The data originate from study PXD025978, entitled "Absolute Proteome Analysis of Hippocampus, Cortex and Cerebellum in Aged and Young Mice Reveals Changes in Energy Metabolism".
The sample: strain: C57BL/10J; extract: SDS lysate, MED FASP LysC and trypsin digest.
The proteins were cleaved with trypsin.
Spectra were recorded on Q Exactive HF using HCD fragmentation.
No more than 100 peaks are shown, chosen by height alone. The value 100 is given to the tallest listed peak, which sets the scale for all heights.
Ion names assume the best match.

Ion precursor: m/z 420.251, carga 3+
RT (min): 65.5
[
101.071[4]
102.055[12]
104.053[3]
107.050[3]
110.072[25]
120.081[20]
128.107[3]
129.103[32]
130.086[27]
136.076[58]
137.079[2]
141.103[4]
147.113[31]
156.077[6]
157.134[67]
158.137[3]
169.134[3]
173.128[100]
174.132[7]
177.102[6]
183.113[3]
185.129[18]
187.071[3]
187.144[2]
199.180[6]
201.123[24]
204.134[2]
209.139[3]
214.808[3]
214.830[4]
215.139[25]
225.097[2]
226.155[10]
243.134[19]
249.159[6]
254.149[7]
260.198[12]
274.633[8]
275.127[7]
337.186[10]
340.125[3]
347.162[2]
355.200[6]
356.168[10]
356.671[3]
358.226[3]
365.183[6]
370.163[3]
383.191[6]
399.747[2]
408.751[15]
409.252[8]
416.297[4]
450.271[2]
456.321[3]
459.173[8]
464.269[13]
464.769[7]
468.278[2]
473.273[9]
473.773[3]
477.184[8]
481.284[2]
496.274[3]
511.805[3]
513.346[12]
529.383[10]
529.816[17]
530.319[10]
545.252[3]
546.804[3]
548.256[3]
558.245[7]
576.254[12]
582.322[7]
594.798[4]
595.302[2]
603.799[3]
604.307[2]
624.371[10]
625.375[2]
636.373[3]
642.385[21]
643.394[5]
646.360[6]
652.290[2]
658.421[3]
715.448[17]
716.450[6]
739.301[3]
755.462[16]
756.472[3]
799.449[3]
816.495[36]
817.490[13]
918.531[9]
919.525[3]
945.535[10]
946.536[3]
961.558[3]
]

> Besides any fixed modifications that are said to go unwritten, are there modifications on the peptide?
None.

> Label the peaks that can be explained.
* 147.113 = y1
* 416.297 = y3
* 529.383 = y4
* 658.421 = y5
* 715.448 = y6
* 358.226 = y6++
* 816.495 = y7
* 408.751 = y7++
* 945.535 = y8
* 473.273 = y8++
* 529.816 = y9++
* 201.123 = b2
* 129.103 = y1-H2O
* 130.086 = y1-NH3
* 399.747 = y7-H2O++
* 464.269 = y8-H2O++
* 183.113 = b2-H2O
* 173.128 = a2
* 102.055 = imm(E)
* 174.132 = a2 M+1
* 409.252 = y7++ M+1
* 464.769 = y8-H2O++ M+1
* 473.773 = y8++ M+1
* 530.319 = y9++ M+1
* 716.450 = y6 M+1
* 946.536 = y8 M+1

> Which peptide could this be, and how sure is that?
1) SLLETGELLRK, probability 99%